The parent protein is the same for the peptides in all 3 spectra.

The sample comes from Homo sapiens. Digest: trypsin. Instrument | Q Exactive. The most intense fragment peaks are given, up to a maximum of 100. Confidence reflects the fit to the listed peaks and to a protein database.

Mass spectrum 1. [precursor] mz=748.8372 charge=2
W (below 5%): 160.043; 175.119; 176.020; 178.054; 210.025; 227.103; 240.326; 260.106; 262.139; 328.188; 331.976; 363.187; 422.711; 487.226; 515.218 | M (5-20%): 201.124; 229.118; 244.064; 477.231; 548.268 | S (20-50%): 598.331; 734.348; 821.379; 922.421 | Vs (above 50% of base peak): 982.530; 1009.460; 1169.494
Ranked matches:
  DIVC[+57.0215]STSWANTDK (confident)
Peaks accounted for: 201.12 is a2, 229.12 is b2, 260.11 is VC[+57.0215] internal, 262.14 is y2, 328.19 is b3, 363.19 is y3, 477.23 is y4, 548.27 is y5, 734.35 is y6, 821.38 is y7, 922.42 is y8, 1009.46 is y9, 1169.49 is y10

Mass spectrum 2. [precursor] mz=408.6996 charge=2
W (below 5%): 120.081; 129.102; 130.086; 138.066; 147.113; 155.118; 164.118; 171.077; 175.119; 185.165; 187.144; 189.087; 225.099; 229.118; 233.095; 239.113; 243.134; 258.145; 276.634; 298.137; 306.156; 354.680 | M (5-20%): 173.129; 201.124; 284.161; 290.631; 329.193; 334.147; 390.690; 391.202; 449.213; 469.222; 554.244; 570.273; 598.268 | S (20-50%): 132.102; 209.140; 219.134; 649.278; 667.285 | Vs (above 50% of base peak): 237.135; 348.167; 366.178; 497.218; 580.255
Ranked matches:
  HVEMTSL (probable)
Peaks accounted for: 132.10 is y1, 171.08 is TS-18 internal, 189.09 is TS internal, 201.12 is y2-18, 209.14 is a2, 219.13 is y2, 229.12 is VE internal, 233.10 is MT internal, 237.14 is b2, 290.63 is b5-18(2+), 334.15 is b6-18(2+), 348.17 is b3-18, 366.18 is b3, 469.22 is a4, 497.22 is b4, 570.27 is a5, 598.27 is b5, 667.29 is b6-18

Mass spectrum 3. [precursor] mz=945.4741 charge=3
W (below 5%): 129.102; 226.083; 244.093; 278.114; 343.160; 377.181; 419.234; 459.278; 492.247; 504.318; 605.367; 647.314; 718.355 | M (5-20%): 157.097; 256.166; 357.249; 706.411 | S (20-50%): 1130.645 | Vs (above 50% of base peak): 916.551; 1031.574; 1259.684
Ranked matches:
  [+43.0058]-IVYNNADGTEINEVEVDPITTFPLK (probable)
Peaks accounted for: 129.10 is a1, 157.10 is b1, 226.08 is NE-18 internal, 244.09 is NE internal, 256.17 is b2, 278.11 is YN internal, 343.16 is NEV internal, 357.25 is y3, 377.18 is VYN internal, 419.23 is b3, 504.32 is y4, 605.37 is y5, 647.31 is b5, 706.41 is y6, 718.36 is b6, 916.55 is y8, 1031.57 is y9, 1130.65 is y10, 1259.68 is y11

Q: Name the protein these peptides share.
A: Collagen alpha-1(XIV) chain (COL14A1, Q05707).